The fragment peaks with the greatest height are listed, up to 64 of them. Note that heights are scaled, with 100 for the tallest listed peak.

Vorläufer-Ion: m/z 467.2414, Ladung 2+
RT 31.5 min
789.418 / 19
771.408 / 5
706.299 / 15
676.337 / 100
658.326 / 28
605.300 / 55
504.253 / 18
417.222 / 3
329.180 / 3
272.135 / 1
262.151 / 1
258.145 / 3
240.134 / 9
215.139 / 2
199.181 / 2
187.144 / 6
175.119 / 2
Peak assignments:
y1 +R 175.119
y3 +QN 417.222
y4 +S 504.253
y5 +T 605.300
y6 +A 676.337
y7 +I 789.418
b2 +(+43.01)-TI 258.145
b3 +A 329.180
y2-NH3 272.135
y6-H2O 658.326
y7-H2O 771.408
b2-H2O 240.134
Candidate peptides:
- (+43.01)-TIATSQNR | good
PTMs: carbamylation on the N-terminus
Chemical formula: C36H64N14O15
Monoisotopic mass: 932.4676 Da
Mass error: +0.7 ppm
Share of listed intensity explained: 90%
Bond coverage: 6 of 7
Protein: Prohibitin-2 (PHB2, Q99623)
Position in protein: 263-270
Neutral mass: 932.468 Da

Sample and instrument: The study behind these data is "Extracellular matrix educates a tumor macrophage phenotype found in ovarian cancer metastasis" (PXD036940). The sample was sourced from Homo sapiens. The sample was digested using trypsin. Spectra from Q Exactive.